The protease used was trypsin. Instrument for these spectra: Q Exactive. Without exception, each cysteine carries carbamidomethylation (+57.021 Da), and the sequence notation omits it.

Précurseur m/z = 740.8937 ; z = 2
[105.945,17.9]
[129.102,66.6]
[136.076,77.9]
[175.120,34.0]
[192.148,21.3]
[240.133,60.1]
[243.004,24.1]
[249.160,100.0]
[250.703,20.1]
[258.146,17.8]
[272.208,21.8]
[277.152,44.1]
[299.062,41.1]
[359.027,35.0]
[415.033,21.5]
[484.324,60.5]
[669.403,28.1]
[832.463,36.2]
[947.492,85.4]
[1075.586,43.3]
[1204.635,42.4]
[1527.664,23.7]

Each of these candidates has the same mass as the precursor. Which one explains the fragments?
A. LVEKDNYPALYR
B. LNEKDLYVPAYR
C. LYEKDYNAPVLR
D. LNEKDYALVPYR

C fits best. Count the b and y ions that match: 1 for A, 1 for B, 8 for C and 2 for D.

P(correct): 99%
Labelled peaks: a2 at 249.160, y8 at 947.492, Imm-Y at 136.076, y4 at 484.324, EK-H2O internal at 240.133, b2 at 277.152, y9 at 1075.586, y10 at 1204.635, y7 at 832.463, y1 at 175.120, y6 at 669.403, EK internal at 258.146